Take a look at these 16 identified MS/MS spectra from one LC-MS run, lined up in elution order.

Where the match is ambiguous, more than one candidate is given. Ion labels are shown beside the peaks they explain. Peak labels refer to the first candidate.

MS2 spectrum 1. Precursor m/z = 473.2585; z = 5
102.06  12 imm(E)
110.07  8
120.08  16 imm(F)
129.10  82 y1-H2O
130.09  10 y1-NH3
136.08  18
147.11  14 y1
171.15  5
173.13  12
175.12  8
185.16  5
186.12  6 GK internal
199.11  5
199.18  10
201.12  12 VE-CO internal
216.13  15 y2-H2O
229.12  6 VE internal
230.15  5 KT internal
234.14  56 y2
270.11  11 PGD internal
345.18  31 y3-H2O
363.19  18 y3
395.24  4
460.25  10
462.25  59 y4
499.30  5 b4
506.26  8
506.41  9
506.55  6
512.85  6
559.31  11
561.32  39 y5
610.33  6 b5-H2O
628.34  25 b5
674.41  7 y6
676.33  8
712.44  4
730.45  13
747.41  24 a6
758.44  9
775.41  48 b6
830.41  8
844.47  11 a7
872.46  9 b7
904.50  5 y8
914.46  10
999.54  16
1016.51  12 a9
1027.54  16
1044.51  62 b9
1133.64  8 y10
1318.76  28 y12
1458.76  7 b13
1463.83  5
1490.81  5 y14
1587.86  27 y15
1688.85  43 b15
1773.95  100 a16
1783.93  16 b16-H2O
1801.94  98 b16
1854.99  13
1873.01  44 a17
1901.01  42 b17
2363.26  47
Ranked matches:
* VDRKEFPGDGKTKTEIVVESK (prob. 0.99)
Calculated monoisotopic mass: 2361.2540 Da
Cleavages seen: 13 of 20
Protein's organism: Mus musculus

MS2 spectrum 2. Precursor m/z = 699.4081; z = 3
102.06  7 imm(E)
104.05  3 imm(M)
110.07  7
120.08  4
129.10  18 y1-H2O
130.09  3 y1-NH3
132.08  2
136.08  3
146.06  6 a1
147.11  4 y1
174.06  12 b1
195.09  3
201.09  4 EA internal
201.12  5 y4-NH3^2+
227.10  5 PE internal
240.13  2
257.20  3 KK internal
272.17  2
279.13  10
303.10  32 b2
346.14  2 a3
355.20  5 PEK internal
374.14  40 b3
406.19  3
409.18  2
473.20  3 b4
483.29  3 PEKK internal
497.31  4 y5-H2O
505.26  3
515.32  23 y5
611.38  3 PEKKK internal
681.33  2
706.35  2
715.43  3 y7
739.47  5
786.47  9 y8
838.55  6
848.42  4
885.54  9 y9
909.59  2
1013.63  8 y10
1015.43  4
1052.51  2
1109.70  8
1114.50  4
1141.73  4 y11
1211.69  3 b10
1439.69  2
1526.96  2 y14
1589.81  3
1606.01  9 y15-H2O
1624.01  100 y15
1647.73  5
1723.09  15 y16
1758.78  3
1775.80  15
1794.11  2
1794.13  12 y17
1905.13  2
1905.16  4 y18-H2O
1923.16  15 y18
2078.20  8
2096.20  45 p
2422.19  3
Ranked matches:
* [Acetyl]-MEAVPEKKKKVATVPGTLK (prob. 0.99)
Calculated monoisotopic mass: 2095.2075 Da
Cleavages seen: 12 of 18
Protein's organism: Mus musculus

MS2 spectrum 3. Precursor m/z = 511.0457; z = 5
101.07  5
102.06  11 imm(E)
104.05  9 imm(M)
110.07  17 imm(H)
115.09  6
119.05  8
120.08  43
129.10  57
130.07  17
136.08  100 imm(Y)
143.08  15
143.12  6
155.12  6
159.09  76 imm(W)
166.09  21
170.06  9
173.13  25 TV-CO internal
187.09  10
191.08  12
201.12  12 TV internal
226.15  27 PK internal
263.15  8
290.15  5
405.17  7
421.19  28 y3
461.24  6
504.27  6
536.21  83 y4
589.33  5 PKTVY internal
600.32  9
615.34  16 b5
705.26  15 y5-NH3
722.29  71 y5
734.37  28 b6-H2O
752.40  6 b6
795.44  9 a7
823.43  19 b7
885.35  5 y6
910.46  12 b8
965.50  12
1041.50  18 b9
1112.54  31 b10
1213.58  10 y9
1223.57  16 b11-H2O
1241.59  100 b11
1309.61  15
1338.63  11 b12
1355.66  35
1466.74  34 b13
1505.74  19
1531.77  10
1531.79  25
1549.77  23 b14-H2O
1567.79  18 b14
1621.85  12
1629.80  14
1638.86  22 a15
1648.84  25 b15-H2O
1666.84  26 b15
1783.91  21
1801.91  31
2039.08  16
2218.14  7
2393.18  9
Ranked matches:
* AC[Carbamidomethyl]RVKHASMAEPKTVYWDRDM (prob. 0.99)
Calculated monoisotopic mass: 2550.1930 Da
Cleavages seen: 14 of 20
Protein's organism: Mus musculus

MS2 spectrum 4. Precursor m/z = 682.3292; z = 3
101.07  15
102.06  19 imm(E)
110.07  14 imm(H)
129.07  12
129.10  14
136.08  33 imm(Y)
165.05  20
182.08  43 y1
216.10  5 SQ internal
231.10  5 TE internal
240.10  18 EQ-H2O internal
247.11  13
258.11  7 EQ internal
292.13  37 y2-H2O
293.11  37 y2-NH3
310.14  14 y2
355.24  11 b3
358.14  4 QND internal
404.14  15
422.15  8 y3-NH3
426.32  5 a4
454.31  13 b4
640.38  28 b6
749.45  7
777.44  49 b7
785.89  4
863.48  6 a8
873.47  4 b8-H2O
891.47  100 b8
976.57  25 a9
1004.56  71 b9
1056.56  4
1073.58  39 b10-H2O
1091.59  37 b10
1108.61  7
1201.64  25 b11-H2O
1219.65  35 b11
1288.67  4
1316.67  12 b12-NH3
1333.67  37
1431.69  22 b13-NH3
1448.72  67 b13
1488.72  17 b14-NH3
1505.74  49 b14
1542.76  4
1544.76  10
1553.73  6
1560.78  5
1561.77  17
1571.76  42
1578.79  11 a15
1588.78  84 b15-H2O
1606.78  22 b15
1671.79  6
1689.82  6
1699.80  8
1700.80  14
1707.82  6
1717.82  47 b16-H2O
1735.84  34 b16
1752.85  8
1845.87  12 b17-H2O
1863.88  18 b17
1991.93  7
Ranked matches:
* RVVVGEHNLSQNDGTEQY (prob. 0.99)
Calculated monoisotopic mass: 2043.9610 Da
Cleavages seen: 13 of 17
Protein's organism: Mus musculus

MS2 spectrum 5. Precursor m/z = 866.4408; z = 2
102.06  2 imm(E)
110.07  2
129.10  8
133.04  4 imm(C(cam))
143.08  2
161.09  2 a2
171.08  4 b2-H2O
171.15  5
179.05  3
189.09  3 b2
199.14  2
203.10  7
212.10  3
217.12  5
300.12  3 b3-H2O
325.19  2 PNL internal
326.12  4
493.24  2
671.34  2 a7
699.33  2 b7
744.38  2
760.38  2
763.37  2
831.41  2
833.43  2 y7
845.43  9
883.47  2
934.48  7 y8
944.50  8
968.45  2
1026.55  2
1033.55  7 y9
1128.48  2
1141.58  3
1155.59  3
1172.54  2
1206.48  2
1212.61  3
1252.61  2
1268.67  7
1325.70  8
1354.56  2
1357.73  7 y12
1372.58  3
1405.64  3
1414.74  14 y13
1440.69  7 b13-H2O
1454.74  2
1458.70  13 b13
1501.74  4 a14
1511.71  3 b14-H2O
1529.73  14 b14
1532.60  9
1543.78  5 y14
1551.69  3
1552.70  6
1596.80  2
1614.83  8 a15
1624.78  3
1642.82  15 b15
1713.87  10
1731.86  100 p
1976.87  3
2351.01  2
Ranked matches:
* STEGPNLVTRC[Carbamidomethyl]KDALA (prob. 0.99)
Calculated monoisotopic mass: 1730.8621 Da
Cleavages seen: 9 of 15
Protein's organism: Mus musculus

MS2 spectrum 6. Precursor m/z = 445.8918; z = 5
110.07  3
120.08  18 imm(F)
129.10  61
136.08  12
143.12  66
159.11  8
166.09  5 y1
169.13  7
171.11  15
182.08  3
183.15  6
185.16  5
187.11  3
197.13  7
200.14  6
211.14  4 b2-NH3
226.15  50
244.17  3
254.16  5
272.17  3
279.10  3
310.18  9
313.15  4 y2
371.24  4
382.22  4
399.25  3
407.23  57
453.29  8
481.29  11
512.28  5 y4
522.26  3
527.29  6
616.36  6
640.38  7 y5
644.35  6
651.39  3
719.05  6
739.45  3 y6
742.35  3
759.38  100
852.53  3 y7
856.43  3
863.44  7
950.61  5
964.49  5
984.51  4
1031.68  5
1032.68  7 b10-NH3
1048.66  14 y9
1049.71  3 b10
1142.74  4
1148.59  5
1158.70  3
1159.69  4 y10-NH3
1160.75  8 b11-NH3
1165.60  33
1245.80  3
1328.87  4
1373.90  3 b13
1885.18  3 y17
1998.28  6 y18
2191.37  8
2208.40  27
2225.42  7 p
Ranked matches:
* KVLGKGKLPKQPVIVKAKFF (prob. 0.90)
Calculated monoisotopic mass: 2224.4188 Da
Cleavages seen: 10 of 19
Protein's organism: Mus musculus

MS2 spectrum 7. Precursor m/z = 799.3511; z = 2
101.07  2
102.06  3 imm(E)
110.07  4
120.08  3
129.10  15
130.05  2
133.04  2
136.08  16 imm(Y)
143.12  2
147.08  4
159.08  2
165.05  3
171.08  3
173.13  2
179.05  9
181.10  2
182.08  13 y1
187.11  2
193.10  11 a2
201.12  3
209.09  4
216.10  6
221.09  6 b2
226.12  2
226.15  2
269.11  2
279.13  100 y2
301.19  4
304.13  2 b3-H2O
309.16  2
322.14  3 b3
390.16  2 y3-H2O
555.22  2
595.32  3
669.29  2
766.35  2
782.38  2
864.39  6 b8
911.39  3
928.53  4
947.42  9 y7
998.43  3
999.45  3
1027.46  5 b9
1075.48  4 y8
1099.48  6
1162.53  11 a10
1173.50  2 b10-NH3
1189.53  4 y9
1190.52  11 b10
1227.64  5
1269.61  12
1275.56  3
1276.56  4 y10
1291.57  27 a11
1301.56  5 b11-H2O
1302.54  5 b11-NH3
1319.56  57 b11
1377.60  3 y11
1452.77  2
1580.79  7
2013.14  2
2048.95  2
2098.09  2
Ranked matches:
* GYTSNQGRYYEPY (prob. 0.99)
Calculated monoisotopic mass: 1596.6845 Da
Cleavages seen: 10 of 12
Protein's organism: Mus musculus

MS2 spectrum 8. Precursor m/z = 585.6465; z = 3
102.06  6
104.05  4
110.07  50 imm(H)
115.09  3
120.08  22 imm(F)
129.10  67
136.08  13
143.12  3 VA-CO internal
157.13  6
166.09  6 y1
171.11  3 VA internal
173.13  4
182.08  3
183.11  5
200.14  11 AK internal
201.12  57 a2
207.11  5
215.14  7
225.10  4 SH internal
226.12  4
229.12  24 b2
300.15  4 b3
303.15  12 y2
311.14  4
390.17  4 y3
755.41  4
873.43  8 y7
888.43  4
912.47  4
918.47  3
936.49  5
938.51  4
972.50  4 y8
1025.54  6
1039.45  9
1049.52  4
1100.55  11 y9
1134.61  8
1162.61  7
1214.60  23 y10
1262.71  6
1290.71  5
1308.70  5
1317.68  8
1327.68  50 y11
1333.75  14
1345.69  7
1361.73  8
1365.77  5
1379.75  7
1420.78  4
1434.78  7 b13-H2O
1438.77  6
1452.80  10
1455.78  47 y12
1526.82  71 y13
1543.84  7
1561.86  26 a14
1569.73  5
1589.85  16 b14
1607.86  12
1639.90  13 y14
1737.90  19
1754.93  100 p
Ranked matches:
* DLAKLNQVARQQSHF (prob. 0.99)
Calculated monoisotopic mass: 1753.9224 Da
Cleavages seen: 11 of 14
Protein's organism: Mus musculus

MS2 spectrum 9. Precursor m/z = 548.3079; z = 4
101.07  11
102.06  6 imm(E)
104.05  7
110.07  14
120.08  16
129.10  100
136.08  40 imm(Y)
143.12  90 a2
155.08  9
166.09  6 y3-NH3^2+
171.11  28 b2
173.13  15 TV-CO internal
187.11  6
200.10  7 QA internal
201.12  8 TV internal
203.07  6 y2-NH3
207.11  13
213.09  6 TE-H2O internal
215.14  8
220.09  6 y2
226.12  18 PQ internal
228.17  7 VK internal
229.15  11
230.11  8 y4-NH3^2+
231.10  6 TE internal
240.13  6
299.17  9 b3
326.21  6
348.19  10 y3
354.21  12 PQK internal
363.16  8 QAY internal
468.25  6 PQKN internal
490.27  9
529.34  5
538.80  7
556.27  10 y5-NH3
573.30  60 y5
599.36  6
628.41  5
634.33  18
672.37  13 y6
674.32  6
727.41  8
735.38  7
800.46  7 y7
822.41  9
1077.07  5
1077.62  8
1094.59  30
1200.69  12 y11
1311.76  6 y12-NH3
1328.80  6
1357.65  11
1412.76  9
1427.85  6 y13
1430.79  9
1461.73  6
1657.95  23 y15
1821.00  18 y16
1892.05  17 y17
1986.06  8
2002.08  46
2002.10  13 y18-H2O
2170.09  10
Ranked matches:
* GLQAYTEVKTVTVKVPQKNS (prob. 0.99)
Calculated monoisotopic mass: 2189.2056 Da
Cleavages seen: 11 of 19
Protein's organism: Mus musculus

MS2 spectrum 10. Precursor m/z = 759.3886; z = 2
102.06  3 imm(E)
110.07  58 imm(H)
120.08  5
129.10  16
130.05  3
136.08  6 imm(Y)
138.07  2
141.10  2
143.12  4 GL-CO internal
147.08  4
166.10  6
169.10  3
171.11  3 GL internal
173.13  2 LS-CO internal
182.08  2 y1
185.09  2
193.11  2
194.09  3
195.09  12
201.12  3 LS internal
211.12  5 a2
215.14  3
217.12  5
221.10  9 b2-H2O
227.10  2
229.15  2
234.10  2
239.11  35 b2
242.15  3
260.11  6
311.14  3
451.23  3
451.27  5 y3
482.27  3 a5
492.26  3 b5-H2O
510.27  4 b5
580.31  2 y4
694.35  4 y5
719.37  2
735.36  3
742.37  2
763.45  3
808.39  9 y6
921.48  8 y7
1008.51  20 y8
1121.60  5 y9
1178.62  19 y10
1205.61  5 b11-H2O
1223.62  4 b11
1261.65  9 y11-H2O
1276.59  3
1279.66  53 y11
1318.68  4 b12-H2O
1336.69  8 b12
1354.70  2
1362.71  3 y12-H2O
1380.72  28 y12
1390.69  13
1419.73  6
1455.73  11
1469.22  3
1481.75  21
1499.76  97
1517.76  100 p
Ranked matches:
* HTTGLSLNNERLY (prob. 0.99)
Calculated monoisotopic mass: 1516.7634 Da
Cleavages seen: 12 of 12
Protein's organism: Mus musculus

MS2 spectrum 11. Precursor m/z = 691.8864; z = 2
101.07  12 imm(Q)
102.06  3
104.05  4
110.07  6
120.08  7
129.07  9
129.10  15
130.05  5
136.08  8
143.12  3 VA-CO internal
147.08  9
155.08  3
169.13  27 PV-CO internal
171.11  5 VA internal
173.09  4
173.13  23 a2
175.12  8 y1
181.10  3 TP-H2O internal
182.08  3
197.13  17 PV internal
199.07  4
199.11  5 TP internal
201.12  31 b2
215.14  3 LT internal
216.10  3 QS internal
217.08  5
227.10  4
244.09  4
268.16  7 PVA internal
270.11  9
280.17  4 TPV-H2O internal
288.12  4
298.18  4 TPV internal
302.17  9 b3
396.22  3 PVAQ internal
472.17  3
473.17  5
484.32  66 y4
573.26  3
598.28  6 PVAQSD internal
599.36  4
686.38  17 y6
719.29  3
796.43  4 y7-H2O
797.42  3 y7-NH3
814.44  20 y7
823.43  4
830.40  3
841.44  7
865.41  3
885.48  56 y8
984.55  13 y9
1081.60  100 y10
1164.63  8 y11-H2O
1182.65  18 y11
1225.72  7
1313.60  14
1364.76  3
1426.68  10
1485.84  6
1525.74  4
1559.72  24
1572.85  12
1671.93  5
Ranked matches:
* SLTPVAQSDPLVR (prob. 0.99)
Calculated monoisotopic mass: 1381.7565 Da
Cleavages seen: 8 of 12
Protein's organism: Mus musculus

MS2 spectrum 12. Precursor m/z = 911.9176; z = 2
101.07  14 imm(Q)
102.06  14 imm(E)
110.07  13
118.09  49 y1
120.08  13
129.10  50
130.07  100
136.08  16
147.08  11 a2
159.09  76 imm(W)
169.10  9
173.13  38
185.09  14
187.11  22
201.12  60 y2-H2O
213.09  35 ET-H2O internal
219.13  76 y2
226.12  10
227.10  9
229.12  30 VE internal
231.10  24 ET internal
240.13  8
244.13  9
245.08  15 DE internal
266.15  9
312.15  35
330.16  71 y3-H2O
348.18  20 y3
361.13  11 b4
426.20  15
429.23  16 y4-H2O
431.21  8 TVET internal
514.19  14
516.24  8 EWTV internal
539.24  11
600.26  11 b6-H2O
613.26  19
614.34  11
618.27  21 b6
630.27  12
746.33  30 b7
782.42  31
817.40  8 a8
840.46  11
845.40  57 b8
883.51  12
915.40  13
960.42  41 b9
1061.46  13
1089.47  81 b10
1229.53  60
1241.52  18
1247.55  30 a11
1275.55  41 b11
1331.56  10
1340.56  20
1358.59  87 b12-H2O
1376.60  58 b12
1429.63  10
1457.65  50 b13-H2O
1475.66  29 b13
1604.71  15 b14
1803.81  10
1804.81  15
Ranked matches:
* SSGEKEQVDEWTVETV (prob. 0.99)
Calculated monoisotopic mass: 1821.8269 Da
Cleavages seen: 11 of 15
Protein's organism: Mus musculus

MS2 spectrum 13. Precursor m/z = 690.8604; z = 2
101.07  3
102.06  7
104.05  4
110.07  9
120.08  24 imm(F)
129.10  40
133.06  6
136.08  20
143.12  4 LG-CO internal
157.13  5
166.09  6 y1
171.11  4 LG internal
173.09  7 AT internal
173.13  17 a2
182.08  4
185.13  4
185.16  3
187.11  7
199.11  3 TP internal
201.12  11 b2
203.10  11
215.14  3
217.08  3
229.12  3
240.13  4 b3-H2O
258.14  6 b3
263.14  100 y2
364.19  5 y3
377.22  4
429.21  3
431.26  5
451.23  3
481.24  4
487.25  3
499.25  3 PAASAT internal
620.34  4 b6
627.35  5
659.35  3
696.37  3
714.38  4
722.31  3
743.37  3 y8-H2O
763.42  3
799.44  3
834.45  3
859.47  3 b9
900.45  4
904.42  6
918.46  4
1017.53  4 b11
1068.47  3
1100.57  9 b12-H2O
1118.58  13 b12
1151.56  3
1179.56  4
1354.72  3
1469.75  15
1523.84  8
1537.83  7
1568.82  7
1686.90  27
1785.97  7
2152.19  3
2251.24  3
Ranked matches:
* SLGFSKPAASATPF (prob. 0.99)
Calculated monoisotopic mass: 1379.7085 Da
Cleavages seen: 7 of 13

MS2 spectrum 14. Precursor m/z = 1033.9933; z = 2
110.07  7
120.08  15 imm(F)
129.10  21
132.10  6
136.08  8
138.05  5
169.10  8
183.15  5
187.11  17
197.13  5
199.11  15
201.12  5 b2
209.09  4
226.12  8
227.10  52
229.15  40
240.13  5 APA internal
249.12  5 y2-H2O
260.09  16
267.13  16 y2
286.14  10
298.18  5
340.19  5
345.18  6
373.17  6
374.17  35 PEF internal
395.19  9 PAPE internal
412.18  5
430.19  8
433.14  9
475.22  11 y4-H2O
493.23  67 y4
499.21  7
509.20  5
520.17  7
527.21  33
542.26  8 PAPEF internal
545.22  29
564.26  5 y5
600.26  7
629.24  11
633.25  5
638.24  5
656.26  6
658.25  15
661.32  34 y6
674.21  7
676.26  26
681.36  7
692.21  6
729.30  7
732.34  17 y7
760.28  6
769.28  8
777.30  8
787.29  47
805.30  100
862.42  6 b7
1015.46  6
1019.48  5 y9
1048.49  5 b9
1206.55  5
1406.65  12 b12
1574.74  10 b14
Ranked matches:
* VTKEEFQGEWTAPAPEFT (prob. 0.90)
Calculated monoisotopic mass: 2065.9633 Da
Cleavages seen: 8 of 17
Protein's organism: Mus musculus

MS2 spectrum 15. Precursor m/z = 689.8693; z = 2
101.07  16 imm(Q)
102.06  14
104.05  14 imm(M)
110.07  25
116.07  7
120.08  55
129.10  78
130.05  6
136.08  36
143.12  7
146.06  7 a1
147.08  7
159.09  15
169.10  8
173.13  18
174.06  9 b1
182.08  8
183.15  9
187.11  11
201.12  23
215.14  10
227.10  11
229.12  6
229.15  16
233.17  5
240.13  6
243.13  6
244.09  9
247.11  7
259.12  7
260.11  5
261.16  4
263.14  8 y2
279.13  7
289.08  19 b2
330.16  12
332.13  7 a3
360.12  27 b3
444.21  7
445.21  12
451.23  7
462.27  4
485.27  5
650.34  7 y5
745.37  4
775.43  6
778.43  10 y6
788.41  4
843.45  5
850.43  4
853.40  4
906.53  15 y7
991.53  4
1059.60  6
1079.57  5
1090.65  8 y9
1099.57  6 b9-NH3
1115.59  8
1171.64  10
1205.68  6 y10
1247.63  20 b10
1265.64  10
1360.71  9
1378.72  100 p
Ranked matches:
* [Acetyl]-MDAIKKKMQML (prob. 0.99)
Calculated monoisotopic mass: 1377.7182 Da
Cleavages seen: 8 of 10

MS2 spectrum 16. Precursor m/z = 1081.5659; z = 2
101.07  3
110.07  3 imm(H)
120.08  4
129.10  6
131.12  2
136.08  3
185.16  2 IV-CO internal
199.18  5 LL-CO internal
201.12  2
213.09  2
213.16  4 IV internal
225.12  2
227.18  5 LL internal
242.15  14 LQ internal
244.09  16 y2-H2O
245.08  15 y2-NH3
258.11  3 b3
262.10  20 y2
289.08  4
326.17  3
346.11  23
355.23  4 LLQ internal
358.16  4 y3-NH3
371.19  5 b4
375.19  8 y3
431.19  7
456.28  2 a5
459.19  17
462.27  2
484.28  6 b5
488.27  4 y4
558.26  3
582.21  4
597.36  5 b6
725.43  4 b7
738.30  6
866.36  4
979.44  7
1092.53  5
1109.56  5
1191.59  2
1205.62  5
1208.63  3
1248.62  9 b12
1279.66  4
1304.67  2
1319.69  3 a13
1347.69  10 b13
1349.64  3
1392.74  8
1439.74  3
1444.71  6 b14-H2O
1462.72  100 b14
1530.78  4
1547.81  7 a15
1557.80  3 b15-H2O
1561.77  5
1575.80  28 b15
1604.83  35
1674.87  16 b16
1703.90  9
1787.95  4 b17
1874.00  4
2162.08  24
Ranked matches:
* AGELLLQGVHDDVDIVLLQD (prob. 0.99)
Calculated monoisotopic mass: 2161.1267 Da
Cleavages seen: 12 of 19
Protein's organism: Mus musculus

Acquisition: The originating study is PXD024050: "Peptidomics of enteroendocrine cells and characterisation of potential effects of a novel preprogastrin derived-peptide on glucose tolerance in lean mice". Species of origin: Mus musculus. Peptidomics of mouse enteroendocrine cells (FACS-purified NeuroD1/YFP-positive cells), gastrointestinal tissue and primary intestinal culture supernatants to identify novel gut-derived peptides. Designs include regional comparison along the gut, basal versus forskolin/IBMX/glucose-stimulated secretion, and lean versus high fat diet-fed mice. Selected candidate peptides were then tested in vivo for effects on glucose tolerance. These are peptides measured without any protease digest. Analysis was carried out on Q Exactive.